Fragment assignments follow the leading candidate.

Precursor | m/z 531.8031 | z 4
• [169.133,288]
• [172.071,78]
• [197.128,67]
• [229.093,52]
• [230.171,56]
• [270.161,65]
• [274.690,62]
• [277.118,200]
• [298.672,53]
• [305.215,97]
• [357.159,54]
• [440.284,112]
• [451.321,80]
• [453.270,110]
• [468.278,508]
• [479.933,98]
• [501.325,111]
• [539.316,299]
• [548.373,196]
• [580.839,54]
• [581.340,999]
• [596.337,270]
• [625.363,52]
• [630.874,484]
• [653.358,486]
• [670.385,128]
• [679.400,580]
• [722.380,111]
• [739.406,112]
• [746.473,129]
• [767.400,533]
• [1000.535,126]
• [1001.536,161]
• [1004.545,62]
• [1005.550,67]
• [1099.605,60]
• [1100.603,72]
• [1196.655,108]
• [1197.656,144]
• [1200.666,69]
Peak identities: 169.133 (internal-PV-CO), 172.071 (internal-GN), 197.128 (internal-PV), 229.093 (internal-GGN), 274.690 (y2²⁺), 305.215 (intact tag), 357.159 (internal-PVC[Carbamidomethyl]), 440.284 (a1), 451.321 (y1), 453.270 (y9³⁺), 468.278 (b1), 501.325 (y6²⁺), 539.316 (b2), 548.373 (y2), 581.340 (y7²⁺), 596.337 (b3), 625.363 (a4), 630.874 (y8²⁺), 653.358 (b4), 679.400 (y9²⁺), 739.406 (a5), 746.473 (y4), 767.400 (b5)
Best hit: [TMTpro]-YAGGNPVC[Carbamidomethyl]VRPTPK[TMTpro], confident
Formula: C82[13C]14H156N22[15N]4O25S | Calculated mass: 2123.1807 Da | Mass error: +1.2 ppm | Matched intensity: 78% | Backbone bonds with an ion: 11 of 13 | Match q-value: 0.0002

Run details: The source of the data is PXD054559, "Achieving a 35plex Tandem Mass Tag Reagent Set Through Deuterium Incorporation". Material from Homo sapiens was analysed. Cell lysis in 8 M urea/EPPS, reduction (TCEP), alkylation (iodoacetamide), chloroform-methanol precipitation, Lys-C/trypsin digestion, TMTpro/TMTproD labelling with bridge channel, pooling, Sep-Pak desalting; Orbitrap Exploris 480 / Eclipse LC-MS/MS. The sample: material: cells. The proteins were cleaved with trypsin. Frag. method: HCD.